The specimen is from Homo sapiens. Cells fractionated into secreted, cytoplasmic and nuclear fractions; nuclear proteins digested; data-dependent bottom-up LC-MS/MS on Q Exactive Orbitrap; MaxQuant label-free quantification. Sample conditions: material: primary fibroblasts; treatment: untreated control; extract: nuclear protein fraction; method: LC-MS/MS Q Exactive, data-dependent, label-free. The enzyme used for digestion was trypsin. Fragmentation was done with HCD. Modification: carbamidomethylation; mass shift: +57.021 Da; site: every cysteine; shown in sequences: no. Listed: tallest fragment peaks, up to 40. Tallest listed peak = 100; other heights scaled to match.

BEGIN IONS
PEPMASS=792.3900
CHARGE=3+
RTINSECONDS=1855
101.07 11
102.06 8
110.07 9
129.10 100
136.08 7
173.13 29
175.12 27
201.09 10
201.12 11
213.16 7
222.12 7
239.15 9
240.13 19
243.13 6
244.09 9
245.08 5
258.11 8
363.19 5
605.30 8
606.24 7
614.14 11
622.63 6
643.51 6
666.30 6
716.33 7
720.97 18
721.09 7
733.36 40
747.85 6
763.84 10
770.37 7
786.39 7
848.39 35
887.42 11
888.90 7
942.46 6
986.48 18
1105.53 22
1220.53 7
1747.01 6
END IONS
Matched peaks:
| m/z | ion |
|---|---|
| 733.36 | y6 |
| 848.39 | y7 |
| 175.12 | y1 |
| 1105.53 | y9 |
| 240.13 | b2-NH3 |
| 986.48 | y17-NH3++ |
| 101.07 | immonium Q |
| 239.15 | b2-H2O |
| 605.30 | y5 |
| 102.06 | immonium E |
| 888.90 | y15++ |
| 786.39 | precursor-NH3+++ |
| 1220.53 | y10 |
| 716.33 | y6-NH3 |
| 666.30 | y11-NH3++ |
| 363.19 | y3 |
Peptide: KQELVAELDQDEKDQQNTSR picked at isotope +1
Match confidence: good, 90%
Monoisotopic mass: 2373.1408 Da
Matched intensity: 43%
Backbone bonds with an ion: 8 of 19
Protein: Mitogen-activated protein kinase kinase kinase 7 (MAP3K7, O43318)
Position in protein: 547-566
Taxon: Homo sapiens
Stretches of unproven order: K1-V5, A6-Q10, E12-K13, Q16-N17, T18-S19